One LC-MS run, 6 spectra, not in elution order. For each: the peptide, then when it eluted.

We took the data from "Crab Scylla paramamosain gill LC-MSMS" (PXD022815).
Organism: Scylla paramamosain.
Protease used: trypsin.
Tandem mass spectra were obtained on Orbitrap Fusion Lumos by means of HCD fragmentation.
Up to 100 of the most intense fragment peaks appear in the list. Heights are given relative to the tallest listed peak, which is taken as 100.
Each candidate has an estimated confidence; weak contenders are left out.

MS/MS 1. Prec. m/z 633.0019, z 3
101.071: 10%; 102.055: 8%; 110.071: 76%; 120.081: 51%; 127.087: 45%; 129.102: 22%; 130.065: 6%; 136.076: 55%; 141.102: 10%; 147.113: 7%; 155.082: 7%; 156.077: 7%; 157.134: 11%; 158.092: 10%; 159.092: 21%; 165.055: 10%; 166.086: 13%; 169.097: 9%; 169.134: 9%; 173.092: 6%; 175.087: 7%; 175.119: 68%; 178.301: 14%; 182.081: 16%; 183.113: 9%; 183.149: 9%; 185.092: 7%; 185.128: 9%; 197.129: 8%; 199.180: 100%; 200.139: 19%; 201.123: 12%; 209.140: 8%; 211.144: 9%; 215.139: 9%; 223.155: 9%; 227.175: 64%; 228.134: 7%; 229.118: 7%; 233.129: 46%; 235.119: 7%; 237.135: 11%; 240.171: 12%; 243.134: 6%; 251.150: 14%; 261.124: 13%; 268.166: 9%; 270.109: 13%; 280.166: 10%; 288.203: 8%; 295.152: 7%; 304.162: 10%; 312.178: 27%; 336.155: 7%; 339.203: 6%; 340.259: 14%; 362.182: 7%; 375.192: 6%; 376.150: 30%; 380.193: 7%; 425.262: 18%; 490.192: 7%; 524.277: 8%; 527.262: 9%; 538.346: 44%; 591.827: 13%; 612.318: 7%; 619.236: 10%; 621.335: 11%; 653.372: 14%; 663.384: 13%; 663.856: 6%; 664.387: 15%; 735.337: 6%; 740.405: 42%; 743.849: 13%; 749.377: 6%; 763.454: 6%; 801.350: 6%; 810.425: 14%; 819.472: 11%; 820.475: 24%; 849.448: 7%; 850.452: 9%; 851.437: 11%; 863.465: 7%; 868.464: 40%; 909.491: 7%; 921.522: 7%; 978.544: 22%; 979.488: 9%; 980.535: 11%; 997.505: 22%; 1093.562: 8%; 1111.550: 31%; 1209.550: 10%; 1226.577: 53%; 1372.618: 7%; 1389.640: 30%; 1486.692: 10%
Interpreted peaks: y1+ 175.119; y2+ 312.178; y3+ 425.262; y4+ 538.346; y5+ 653.372; y6+ 740.405; y7+ 868.464; y8+ 997.505; y9+ 1111.550; y10+ 1226.577; y11+ 1389.640; y12+ 1486.692; y12++ 743.849; b2+ 227.175; b3+ 340.259; y1-NH3+ 158.092; y2-NH3+ 295.152; y7-H2O+ 850.452; y7-NH3+ 851.437; y8-H2O+ 979.488; y10-NH3+ 1209.550; y11-NH3+ 1372.618; y12-NH3++ 735.337; a2+ 199.180; AP-CO internal 141.102; LA-CO internal 157.134; AP internal 169.097; LA internal 185.128; DL-CO internal 201.123; LH-CO internal 223.155; DL internal 229.118; PY-CO internal 233.129; LH internal 251.150; PY internal 261.124; PYD internal 376.150; PYDN internal 490.192; PYDNE internal 619.236; Imm-Q 101.071; Imm-E 102.055; Imm-H 110.071; Imm-Y 136.076
Peptide: IILAPYDNEQSDLLHR
Conf.: 90%
RT (min): 39.7

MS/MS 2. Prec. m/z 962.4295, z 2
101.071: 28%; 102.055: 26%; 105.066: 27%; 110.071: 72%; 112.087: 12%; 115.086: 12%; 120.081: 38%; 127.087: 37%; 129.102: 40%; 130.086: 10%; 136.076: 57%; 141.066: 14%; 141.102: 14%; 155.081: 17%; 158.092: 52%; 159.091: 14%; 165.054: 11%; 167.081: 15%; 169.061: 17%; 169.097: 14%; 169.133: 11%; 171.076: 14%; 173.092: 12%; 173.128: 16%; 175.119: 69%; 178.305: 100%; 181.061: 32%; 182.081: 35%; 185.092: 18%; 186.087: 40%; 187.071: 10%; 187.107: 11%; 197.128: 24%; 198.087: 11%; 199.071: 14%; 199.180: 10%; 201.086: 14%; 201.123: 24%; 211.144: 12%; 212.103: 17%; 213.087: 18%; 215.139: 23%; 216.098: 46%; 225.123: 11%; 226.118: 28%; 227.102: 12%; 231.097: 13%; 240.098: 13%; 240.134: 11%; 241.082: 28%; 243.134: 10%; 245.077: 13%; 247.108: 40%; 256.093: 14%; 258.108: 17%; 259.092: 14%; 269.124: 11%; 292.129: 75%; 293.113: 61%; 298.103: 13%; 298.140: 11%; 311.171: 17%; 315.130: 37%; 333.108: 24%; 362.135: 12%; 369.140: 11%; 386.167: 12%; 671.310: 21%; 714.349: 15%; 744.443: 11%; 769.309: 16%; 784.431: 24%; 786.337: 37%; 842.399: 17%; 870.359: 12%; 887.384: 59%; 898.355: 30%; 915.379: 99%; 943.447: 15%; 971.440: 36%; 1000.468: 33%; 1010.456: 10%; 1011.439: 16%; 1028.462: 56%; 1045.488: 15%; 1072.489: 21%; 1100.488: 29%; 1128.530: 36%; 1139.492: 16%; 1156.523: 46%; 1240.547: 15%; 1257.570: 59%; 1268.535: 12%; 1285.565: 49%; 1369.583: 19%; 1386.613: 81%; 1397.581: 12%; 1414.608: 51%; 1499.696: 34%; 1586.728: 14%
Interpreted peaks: y1+ 182.081; b2+ 186.087; b3+ 315.130; b4+ 386.167; b6+ 671.310; b7+ 786.337; b8+ 915.379; b9+ 1028.462; b10+ 1156.523; b11+ 1285.565; b12+ 1414.608; y2-H2O+ 292.129; y2-NH3+ 293.113; b2-NH3+ 169.061; b3-NH3+ 298.103; b4-NH3+ 369.140; b7-NH3+ 769.309; b8-NH3+ 898.355; b9-H2O+ 1010.456; b9-NH3+ 1011.439; b10-NH3+ 1139.492; b11-NH3+ 1268.535; b12-NH3+ 1397.581; a2+ 158.092; a8+ 887.384; a9+ 1000.468; a10+ 1128.530; a11+ 1257.570; a12+ 1386.613; Imm-Q 101.071; Imm-E 102.055; Imm-R-NH3 112.087; Imm-Y 136.076
Peptide: NAEAERDELQEELSQY
Conf.: 99%
RT (min): 41.2

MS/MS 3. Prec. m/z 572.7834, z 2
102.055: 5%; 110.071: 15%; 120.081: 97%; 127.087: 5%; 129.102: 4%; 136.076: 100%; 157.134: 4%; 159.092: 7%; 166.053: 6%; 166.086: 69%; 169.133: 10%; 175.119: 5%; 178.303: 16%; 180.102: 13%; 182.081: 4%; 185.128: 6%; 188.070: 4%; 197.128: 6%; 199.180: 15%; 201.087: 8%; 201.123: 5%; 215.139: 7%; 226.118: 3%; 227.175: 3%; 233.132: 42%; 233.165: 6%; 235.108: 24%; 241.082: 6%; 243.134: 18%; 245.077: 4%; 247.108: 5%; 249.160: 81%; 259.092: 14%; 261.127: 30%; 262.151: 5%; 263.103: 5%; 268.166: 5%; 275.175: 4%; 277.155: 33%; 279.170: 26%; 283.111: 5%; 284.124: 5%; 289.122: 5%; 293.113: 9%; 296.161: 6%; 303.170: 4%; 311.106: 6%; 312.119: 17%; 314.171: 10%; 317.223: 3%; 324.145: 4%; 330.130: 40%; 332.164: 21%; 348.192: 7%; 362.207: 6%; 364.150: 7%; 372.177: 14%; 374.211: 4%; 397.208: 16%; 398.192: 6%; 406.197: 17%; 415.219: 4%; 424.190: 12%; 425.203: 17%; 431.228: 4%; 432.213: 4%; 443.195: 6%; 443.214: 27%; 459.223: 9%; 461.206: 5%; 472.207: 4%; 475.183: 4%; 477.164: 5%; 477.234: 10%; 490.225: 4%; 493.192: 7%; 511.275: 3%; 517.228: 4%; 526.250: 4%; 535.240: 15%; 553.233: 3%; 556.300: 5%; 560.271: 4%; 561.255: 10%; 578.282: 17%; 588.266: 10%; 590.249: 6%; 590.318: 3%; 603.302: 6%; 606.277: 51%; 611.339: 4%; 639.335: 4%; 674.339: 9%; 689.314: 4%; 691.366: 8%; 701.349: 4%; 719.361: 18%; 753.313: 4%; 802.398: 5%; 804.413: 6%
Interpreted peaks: y1+ 166.086; y2+ 279.170; b2+ 277.155; b3+ 406.197; b4+ 535.240; b5+ 606.277; b6+ 719.361; y3-CH4SO+ 362.207; y7-CH4SO+ 804.413; b4-H2O+ 517.228; b5-H2O+ 588.266; b6-H2O+ 701.349; b7-CH4SO+ 802.398; a2+ 249.160; a5+ 578.282; a6+ 691.366; AI-CO internal 157.134; AI internal 185.128; EA internal 201.087; LE-CO internal 215.139; IM[+15.9949]-CO internal 233.132; EE-H2O internal 241.082; LE internal 243.134; EE internal 259.092; IM[+15.9949] internal 261.127; EAI-H2O internal 296.161; EEA-H2O internal 312.119; EAI internal 314.171; EEA internal 330.130; AIM[+15.9949] internal 332.164; LEE internal 372.177; IM[+15.9949]L internal 374.211; LEEA internal 443.214; EAIM[+15.9949] internal 461.206; Imm-E 102.055; Imm-F 120.081; Imm-Y 136.076
Peptide: YLEEAIM[+15.9949]LF
Conf.: 99%
RT (min): 60.7

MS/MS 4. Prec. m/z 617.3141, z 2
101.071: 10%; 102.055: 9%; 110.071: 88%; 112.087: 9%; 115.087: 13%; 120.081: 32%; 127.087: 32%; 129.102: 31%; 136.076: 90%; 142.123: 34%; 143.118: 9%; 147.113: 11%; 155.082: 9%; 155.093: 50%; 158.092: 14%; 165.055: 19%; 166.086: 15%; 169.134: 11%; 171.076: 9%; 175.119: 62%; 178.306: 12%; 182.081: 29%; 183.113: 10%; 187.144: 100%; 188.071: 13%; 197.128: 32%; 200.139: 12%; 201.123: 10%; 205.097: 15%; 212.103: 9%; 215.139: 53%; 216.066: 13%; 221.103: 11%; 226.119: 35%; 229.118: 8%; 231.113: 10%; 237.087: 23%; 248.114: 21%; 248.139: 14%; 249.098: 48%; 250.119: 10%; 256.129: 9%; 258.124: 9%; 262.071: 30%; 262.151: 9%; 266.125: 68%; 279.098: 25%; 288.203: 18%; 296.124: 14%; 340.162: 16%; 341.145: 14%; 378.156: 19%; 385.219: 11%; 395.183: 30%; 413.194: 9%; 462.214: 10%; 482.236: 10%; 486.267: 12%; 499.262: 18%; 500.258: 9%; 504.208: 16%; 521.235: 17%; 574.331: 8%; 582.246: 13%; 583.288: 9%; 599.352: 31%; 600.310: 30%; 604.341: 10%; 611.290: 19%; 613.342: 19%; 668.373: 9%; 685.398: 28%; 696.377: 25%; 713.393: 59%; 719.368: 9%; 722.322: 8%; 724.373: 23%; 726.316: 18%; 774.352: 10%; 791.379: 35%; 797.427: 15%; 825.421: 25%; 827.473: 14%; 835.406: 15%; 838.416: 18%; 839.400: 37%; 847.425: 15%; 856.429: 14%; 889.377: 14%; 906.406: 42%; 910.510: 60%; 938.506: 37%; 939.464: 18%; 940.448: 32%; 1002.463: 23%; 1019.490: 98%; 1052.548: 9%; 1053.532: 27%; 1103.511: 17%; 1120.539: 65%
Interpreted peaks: y1+ 182.081; y2+ 296.124; y4+ 521.235; y6+ 791.379; y7+ 906.406; y8+ 1019.490; y9+ 1120.539; b2+ 215.139; b5+ 599.352; b6+ 713.393; b8+ 938.506; b9+ 1052.548; y2-NH3+ 279.098; y4-NH3+ 504.208; y6-NH3+ 774.352; y7-NH3+ 889.377; y8-NH3+ 1002.463; y9-NH3+ 1103.511; b2-H2O+ 197.128; a2+ 187.144; a6+ 685.398; a8+ 910.510; NPQ internal 340.162; LDR internal 385.219; TLDR internal 486.267; LDRN internal 499.262; Imm-Q 101.071; Imm-R-NH3 112.087; Imm-Y 136.076
Peptide: ITLDRNPQNY
Conf.: 99%
RT (min): 21.4

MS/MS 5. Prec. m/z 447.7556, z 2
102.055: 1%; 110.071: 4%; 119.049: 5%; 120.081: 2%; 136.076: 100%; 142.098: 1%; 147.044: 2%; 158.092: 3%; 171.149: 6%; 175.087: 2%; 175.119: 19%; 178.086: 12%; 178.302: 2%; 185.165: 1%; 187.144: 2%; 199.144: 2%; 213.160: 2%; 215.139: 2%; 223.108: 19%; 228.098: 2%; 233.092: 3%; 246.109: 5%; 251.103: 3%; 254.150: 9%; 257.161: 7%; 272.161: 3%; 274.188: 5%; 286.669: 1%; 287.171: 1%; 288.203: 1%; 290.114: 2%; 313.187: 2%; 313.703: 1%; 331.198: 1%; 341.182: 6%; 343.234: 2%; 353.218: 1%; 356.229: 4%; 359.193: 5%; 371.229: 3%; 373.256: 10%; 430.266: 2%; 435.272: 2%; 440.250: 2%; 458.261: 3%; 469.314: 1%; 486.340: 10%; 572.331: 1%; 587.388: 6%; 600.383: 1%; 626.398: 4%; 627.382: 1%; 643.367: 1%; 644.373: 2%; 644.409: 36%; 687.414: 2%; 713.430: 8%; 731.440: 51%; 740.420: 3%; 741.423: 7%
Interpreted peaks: y1+ 175.119; y2+ 274.188; y3+ 373.256; y4+ 486.340; y5+ 587.388; y6+ 644.409; y7+ 731.440; b2+ 251.103; y1-NH3+ 158.092; y2-NH3+ 257.161; y3-NH3+ 356.229; y4-NH3+ 469.314; y6-H2O+ 626.398; y6-NH3+ 627.382; y6-H2O++ 313.703; y7-H2O+ 713.430; b2-H2O+ 233.092; b3-H2O+ 290.114; a2+ 223.108; VV-CO internal 171.149; LV-CO internal 185.165; TL-CO internal 187.144; VV internal 199.144; LV internal 213.160; TL internal 215.139; SGT-H2O internal 228.098; SGT internal 246.109; GTL-H2O internal 254.150; GTL internal 272.161; SGTL internal 359.193; GTLV internal 371.229; Imm-Y 136.076
Peptide: YSGTLVVR
Conf.: 99%
RT (min): 18.2

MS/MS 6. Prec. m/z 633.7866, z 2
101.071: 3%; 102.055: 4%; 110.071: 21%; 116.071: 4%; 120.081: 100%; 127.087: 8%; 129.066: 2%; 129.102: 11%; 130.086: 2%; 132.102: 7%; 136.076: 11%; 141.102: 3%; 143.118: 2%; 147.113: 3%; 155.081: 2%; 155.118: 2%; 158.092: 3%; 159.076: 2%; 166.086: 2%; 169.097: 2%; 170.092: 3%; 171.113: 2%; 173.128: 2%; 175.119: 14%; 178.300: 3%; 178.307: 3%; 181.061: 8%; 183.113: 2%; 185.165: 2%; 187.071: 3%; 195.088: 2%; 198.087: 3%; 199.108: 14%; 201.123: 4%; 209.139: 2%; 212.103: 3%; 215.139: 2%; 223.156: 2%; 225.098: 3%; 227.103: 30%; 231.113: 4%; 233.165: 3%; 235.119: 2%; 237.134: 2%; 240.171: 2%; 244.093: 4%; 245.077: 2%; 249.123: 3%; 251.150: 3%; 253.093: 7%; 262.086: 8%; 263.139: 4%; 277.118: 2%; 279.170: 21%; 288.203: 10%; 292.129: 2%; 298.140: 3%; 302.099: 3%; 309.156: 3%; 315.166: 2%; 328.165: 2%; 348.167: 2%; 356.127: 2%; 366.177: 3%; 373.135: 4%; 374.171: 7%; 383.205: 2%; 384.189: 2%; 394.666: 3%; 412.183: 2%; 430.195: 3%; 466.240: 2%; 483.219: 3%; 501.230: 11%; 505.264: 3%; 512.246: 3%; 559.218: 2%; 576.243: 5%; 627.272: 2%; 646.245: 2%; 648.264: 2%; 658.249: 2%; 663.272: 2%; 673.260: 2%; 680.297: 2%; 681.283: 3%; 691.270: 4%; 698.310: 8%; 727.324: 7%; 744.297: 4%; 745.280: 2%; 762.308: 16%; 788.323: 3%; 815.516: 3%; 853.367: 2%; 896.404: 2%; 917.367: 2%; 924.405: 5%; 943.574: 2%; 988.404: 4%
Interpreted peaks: y1+ 132.102; y2+ 279.170; y4+ 505.264; b2+ 262.086; b5+ 576.243; b6+ 691.270; b7+ 762.308; b9+ 988.404; b2-CH4SO+ 198.087; b4-CH4SO+ 383.205; b5-CH4SO+ 512.246; b5-NH3+ 559.218; b6-CH4SO+ 627.272; b6-H2O+ 673.260; b7-CH4SO+ 698.310; b7-H2O+ 744.297; b7-NH3+ 745.280; b9-CH4SO+ 924.405; a6+ 663.272; APE internal 298.140; GED internal 302.099; KGE internal 315.166; GEDA internal 373.135; PEF internal 374.171; KGED internal 430.195; Imm-E 102.055; Imm-F 120.081
Peptide: NM[+15.9949]KGEDAPEFL
Conf.: 99%
RT (min): 27.5